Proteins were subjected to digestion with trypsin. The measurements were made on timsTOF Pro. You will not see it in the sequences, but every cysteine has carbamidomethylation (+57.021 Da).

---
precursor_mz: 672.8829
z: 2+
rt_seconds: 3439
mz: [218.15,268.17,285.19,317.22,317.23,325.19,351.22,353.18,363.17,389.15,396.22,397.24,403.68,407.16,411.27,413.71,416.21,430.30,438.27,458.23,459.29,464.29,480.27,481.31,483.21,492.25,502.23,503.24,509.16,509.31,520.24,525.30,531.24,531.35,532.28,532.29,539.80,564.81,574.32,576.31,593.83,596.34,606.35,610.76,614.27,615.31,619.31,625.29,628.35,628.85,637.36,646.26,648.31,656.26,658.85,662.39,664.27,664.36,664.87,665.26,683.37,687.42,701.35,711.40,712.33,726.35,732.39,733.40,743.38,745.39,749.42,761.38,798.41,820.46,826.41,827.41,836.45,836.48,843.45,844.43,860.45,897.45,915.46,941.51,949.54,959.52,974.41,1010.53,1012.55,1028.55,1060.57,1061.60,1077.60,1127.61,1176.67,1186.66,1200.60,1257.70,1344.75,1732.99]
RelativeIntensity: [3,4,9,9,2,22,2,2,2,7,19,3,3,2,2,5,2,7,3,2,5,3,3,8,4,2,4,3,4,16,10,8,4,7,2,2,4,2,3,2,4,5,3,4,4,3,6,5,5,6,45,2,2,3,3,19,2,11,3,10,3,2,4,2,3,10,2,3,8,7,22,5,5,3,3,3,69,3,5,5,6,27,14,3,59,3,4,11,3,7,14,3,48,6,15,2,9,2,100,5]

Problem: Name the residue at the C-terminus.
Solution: K (lysine).

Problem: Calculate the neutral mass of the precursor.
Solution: From (m/z − 1.00728) × 2 we get 1343.751 Da.

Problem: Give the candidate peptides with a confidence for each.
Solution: APVQLSSMTIVAK
Match confidence: 99%

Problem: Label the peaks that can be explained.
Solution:
218.15 → y2
317.22 → y3
430.30 → y4
531.35 → y5
662.39 → y6
749.42 → y7
836.45 → y8
949.54 → y9
1077.60 → y10
1176.67 → y11
637.36 → y12++
268.17 → b3
396.22 → b4
509.31 → b5
596.34 → b6
683.37 → b7
915.46 → b9
1028.55 → b10
1127.61 → b11
732.39 → y7-NH3
1060.57 → y10-NH3
628.35 → y12-H2O++
628.85 → y12-NH3++
897.45 → b9-H2O
1010.53 → b10-H2O
481.31 → a5
664.36 → parent-NH3++
1344.75 → parent
325.19 → int PVQ
407.16 → int SSMT
416.21 → int QLSS
438.27 → int PVQL
525.30 → int PVQLS

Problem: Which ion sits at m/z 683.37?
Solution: It is b7 at m/z 683.37: the first 7 residues (APVQLSS), charge 1+.